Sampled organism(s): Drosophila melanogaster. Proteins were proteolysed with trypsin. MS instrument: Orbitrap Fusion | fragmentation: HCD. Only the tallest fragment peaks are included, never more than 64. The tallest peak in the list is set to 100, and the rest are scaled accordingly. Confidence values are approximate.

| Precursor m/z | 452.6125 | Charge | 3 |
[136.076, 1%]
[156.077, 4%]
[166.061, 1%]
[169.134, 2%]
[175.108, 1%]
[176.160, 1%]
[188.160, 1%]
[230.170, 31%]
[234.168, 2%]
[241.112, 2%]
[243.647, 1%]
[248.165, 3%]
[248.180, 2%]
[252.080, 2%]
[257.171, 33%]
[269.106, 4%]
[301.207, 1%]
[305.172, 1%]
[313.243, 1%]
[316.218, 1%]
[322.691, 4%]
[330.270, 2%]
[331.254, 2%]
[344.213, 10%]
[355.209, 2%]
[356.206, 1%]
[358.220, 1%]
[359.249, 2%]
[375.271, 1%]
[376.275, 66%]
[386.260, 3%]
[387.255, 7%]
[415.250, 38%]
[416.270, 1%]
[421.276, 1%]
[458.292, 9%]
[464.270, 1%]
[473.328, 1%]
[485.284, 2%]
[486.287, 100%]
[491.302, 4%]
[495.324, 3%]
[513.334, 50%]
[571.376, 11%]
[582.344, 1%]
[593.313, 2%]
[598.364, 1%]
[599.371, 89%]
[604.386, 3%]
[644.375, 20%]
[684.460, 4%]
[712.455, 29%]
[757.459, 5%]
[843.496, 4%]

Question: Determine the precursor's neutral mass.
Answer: 1354.816 Da = 3 × (m/z − 1.00728).

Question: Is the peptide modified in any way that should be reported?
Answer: Yes, list a TMT 6/10/11-plex tag on the N-terminus and a TMT 6/10/11-plex tag on K8.

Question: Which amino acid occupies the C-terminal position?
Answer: The residue is lysine (K).

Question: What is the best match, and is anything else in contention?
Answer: (+229.16)-NAALLMHK(+229.16) (99%)

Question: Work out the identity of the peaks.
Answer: tag ion 230.170 | int MH-CO 241.112 | y2^2+ 257.171 | int MH 269.106 | a1 316.218 | y3^2+ 322.691 | b1 344.213 | y1-NH3 359.249 | y1 376.275 | a2 387.255 | b2 415.250 | a3 458.292 | b3 486.287 | y2-H2O 495.324 | y2 513.334 | a4 571.376 | b4-NH3 582.344 | b4 599.371 | y3 644.375 | a5 684.460 | b5 712.455 | y4 757.459 | b6 843.496

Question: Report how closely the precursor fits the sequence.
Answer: From the calculated m/z, 452.6126, an error of -0.3 ppm follows.

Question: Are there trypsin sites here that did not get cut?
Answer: No missed cleavages.